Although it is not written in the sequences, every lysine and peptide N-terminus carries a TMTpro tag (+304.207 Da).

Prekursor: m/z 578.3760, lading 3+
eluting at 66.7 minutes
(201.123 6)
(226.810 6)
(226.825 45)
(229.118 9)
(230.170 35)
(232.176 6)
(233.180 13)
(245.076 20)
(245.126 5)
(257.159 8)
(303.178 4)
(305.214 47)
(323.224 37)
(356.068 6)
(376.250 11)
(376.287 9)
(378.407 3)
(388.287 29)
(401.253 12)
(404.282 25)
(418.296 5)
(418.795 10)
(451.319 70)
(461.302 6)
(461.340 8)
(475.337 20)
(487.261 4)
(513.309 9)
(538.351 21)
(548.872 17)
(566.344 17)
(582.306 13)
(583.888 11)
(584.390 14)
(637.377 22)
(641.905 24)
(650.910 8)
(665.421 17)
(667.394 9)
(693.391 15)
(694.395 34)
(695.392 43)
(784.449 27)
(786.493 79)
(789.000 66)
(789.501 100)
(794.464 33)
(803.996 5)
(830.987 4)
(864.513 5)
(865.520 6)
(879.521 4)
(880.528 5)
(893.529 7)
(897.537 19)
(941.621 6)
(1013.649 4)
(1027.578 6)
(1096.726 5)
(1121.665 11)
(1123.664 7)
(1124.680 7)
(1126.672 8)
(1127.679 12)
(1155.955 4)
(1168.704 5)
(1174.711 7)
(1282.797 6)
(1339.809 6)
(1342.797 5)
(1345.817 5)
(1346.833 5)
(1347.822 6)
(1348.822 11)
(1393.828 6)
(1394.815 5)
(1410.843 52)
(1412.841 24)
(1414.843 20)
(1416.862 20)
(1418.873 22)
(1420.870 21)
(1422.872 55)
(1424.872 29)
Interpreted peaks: 451.319: y1 +K, 566.344: y2 +D, 637.377: y3 +A, 784.449: y4 +F, 897.537: y5 +L, 665.421: y6++ +K, 404.282: b1 +V, 418.795: b2++ +K, 475.337: b3++ +L, 1096.726: b4 +F, 548.872: b4++, 584.390: b5++ +A, 1282.797: b6 +D, 641.905: b6++, 879.521: y5-H2O, 376.287: a1, 305.214: whole tag
Peptide matches:
#1 VKLFADK (prob. 99%)
Modifications: only the fixed ones | Chemical formula: C63[13C]21H140N12[15N]6O19 | Precursor mass error: -0.4 ppm | Explained intensity: 24% | Source protein: Peptidyl-prolyl cis-trans isomerase (ppiA, Q6MRB4) | Location: 57-63 | Protein's organism: Bdellovibrio bacteriovorus | Residues whose order the peaks leave open: none

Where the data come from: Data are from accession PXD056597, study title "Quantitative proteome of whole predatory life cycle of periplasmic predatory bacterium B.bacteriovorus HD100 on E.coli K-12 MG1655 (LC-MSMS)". Sample origin: Bdellovibrio bacteriovorus HD100. Experimental condition: strain: HD100 and K-12 MG1655; material: cell pellet; genotype: wild type; medium: Ca/HEPES buffer. Proteolysis: trypsin. Acquisition was done on Orbitrap Fusion Lumos.